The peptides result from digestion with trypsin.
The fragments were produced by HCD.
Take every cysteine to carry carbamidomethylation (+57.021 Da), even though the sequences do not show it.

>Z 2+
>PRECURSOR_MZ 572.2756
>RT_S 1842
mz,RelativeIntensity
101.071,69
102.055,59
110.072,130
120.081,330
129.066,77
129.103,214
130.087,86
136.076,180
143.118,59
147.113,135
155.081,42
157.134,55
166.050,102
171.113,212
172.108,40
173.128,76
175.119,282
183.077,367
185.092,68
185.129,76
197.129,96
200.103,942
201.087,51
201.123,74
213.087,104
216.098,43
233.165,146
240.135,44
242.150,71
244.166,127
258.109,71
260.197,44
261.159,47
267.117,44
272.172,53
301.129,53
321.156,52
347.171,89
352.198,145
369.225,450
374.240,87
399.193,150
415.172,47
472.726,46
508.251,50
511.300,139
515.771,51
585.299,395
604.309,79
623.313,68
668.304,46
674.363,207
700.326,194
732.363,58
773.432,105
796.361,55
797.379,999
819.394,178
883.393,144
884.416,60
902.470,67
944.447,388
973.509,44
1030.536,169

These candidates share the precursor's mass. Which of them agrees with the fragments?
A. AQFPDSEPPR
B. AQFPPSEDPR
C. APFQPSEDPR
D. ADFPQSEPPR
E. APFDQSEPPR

A, sequence AQFPDSEPPR. Matched b and y ions stand at 11 for A, 9 for B, 3 for C, 4 for D and 4 for E.

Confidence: 99%
Explained peaks:
m/z 797.38: y7
m/z 200.10: b2
m/z 369.23: y3
m/z 585.30: y5
m/z 944.45: y8
m/z 183.08: b2-NH3
m/z 120.08: immonium F
m/z 175.12: y1
m/z 700.33: y6
m/z 399.19: y7++
m/z 352.20: y3-NH3
m/z 213.09: int. PD
m/z 347.17: b3
m/z 101.07: immonium Q
m/z 185.09: int. PD-CO
m/z 102.06: immonium E
m/z 272.17: y2
m/z 472.73: y8++
m/z 172.11: a2
Another precursor seems to contribute: IGAEVYHNLK (2+, m/z 572.31): y1 147.11, b2 171.11, b3 242.15, y2 260.20, y3 374.24, y4 511.30, y5 674.36, y6 773.43, y7 902.47, y8 973.51, y9 1030.54